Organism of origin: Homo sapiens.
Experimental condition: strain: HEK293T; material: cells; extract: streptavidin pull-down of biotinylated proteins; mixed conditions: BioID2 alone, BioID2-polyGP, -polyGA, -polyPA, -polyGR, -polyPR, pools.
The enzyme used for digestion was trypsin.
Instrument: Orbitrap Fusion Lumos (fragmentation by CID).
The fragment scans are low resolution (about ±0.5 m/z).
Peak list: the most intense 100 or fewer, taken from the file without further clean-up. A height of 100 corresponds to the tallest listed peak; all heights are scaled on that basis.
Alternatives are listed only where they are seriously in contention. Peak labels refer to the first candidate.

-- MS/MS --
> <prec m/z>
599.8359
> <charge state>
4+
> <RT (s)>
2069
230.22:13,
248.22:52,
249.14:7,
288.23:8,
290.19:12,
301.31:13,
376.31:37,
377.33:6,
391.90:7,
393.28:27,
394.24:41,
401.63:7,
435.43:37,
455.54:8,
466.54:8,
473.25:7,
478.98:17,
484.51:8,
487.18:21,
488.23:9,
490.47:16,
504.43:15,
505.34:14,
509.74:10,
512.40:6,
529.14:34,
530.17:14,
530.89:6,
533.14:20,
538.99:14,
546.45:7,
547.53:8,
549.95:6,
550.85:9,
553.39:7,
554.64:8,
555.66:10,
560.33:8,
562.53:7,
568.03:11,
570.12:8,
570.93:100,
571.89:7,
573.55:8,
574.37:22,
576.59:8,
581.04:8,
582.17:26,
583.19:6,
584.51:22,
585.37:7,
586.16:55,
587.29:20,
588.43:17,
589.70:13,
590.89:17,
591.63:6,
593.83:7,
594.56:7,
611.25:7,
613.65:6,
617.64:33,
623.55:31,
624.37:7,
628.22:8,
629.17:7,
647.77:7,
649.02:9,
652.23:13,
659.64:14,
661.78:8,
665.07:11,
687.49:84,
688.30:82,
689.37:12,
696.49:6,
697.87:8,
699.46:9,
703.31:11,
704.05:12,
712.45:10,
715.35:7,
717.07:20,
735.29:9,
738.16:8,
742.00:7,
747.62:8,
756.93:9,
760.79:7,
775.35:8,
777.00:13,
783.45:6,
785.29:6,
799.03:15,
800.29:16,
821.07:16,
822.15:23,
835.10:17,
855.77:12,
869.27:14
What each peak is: 570.93 b11^3+ | 586.16 y6 | 529.14 y5 | 623.55 b13^3+ | 487.18 b2 | 587.29 y6 iso1 | 800.29 y8 | 799.03 b10^2+ | 530.17 y5 iso1 | 550.85 y11^2+ | 699.46 b8^2+ | 649.02 b7^2+ | 488.23 b2 iso1
Sequence: K[TMT6plex]EPPK[TMT6plex]EETAQLTGPEAGR (75%)
Precursor neutral mass: 2395.314 Da